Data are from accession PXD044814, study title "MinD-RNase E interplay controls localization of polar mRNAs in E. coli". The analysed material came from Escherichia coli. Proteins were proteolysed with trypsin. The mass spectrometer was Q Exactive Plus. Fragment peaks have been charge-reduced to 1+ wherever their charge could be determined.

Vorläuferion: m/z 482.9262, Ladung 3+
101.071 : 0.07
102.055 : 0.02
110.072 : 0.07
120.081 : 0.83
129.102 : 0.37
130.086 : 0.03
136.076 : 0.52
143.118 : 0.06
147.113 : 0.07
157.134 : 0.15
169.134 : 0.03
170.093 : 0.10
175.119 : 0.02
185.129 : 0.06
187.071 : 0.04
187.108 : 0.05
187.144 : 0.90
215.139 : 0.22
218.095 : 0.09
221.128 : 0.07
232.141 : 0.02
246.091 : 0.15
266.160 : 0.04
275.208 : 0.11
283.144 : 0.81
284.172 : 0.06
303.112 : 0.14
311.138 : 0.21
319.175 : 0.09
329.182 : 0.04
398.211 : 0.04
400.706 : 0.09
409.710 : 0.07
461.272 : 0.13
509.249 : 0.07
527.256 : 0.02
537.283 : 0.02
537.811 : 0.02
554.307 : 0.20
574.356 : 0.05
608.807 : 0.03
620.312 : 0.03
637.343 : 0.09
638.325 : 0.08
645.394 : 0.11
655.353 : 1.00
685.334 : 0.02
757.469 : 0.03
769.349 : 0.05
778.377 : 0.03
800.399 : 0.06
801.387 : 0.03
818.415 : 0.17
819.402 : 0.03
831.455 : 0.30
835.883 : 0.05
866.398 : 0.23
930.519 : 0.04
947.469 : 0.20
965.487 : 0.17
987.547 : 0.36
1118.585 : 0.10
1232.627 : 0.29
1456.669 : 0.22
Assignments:
y_1 +K: 147.113
y_2 +K: 275.208
y_4 +AD: 461.272
y_5 +I: 574.356
y_6 +A: 645.394
y_8 +GE: 831.455
y_9 +V: 930.519
y_10 +G: 987.547
y_11 +M: 1118.585
y_12 +N: 1232.627
b_2 +TL: 215.139
b_3 +N: 329.182
y_1-H2O: 129.102
y_1-NH3: 130.086
y_3-NH3++: 187.108
a_2: 187.144
internal-NMG: 303.112
immonium E: 102.055
Peptide matches: {"TLNMGVGEAIADKK": "99%"}
Mods: none | Molecular formula: C61H107N17O21S | Precursor mass error: +1.4 ppm | Explained intensity: 34% | Bonds covered: 10 of 13 | Source protein: Large ribosomal subunit protein uL5 (rplE, P62401) | Protein positions: 35-48 | Protein's organism: Escherichia coli | Neutral mass: 1445.757 Da | Stretches of unproven order: T1-L2, G7-E8, A11-D12